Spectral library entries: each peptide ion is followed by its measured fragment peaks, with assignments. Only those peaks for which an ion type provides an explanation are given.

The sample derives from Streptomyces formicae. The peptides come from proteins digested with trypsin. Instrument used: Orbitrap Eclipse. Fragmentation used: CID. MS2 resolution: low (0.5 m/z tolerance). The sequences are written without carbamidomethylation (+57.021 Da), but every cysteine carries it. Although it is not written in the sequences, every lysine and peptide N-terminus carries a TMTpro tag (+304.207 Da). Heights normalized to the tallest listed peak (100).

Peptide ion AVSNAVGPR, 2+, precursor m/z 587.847
312.17 | 29.6 "y3-NH3"
376.23 | 42.2 "b1"
475.25 | 23.8 "b2"
579.31 | 100.0 "parent-H2O++"
700.38 | 27.9 "y7"
747.45 | 35.1 "b5"
799.42 | 50.9 "y8"
846.52 | 88.5 "b6"
903.51 | 40.1 "b7"
Match confidence: firm, 99%

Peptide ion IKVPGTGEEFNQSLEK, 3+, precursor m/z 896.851
425.79 | 31.5 "b2++"
451.33 | 51.3 "y1"
475.33 | 64.6 "b3++"
580.37 | 70.6 "y2"
581.32 | 26.9 "y2 iso1"
693.44 | 30.9 "y3"
696.02 | 34.8 "b8++"
760.91 | 88.7 "b9++"
780.46 | 85.3 "y4"
781.41 | 36.8 "y4 iso1"
833.92 | 57.1 "b10++"
870.87 | 63.0 "y13++"
949.71 | 82.5 "b3"
950.68 | 49.0 "b3 iso1"
955.00 | 57.1 "b12++"
990.03 | 46.1 "b13-NH3++ or b13-H2O++"
999.03 | 42.5 "b13++"
1022.56 | 37.1 "y6"
1055.50 | 52.5 "b14++"
1120.06 | 100.0 "b15++"
1739.73 | 29.5 "y13"
Match confidence: firm, 99%

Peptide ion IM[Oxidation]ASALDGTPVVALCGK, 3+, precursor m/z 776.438
451.33 | 54.0 "y1"
508.34 | 76.7 "y2"
574.31 | 34.8 "y8++"
590.82 | 32.4 "b9++"
668.42 | 100.0 "y3"
688.87 | 13.5 "b11++"
738.43 | 46.4 "b12++"
781.46 | 14.8 "y4"
794.42 | 14.4 "b5"
803.32 | 14.4 "y13++"
830.46 | 77.9 "b14++"
852.53 | 33.4 "y5"
907.49 | 16.7 "b6"
910.44 | 19.8 "b15++"
938.89 | 26.8 "b16++"
1022.54 | 14.2 "b7"
1147.70 | 26.5 "y8"
1180.61 | 69.2 "b9"
1181.60 | 29.2 "b9 iso1"
Match confidence: firm, 99%

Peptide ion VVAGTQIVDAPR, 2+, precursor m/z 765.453
272.14 | 4.9 "y2"
343.17 | 45.2 "y3"
376.24 | 10.5 "a1"
404.29 | 36.7 "b1"
503.36 | 19.8 "b2"
574.34 | 14.0 "b3"
756.39 | 19.2 "parent-H2O++"
860.47 | 9.9 "b6"
899.46 | 4.9 "y8"
956.50 | 21.0 "y9"
973.59 | 8.7 "b7"
1027.53 | 30.9 "y10"
1072.69 | 9.6 "b8"
1126.68 | 73.7 "y11"
1127.61 | 11.6 "y11 iso1"
1187.69 | 100.0 "b9"
1188.64 | 12.6 "b9 iso1"
1258.72 | 14.2 "b10"
Match confidence: firm, 99%

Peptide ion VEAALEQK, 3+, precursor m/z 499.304
338.23 | 18.2 "b4++"
354.69 | 26.5 "y3++"
394.70 | 70.0 "b5++"
411.25 | 11.9 "y4++"
451.37 | 82.6 "y1"
452.32 | 7.2 "y1 iso1"
459.26 | 100.0 "b6++"
493.29 | 14.3 "parent-H2O+++"
523.34 | 4.8 "b7++"
562.28 | 6.0 "y2-NH3"
579.43 | 56.7 "y2"
580.27 | 10.0 "y2 iso1"
604.35 | 9.3 "b3"
675.30 | 27.6 "b4"
788.51 | 47.3 "b5"
789.50 | 6.1 "b5 iso1"
917.48 | 11.2 "b6"
Match confidence: firm, 99%